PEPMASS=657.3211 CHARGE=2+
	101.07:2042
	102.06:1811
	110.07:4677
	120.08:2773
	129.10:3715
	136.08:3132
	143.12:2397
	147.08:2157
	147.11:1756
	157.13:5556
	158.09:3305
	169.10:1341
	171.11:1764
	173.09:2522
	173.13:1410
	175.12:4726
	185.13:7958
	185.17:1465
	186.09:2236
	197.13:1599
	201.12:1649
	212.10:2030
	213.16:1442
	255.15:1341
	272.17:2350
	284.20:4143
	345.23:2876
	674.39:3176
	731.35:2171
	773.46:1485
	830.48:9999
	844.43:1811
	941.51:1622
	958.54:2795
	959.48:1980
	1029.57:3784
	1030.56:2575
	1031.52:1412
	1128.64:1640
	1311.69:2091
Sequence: NAAELNLDYYK (55%); GGPAADLSGEWPR selected as M+1 (10%); another sequence or form (35%)
Neutral mass: 1312.628 Da
Assigned peaks, taking the likeliest candidate: 102.06 [imm E]; 129.10 [y1-H2O]; 136.08 [imm Y]; 147.11 [y1]; 158.09 [a2]; 186.09 [b2]

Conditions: Taxon: Streptomyces rimosus subsp. rimosus. Recorded for this sample: material: cells. Protease used: trypsin. The instrument was Q Exactive HF. Fragments with a clear isotope pattern were recalculated as singly charged ions.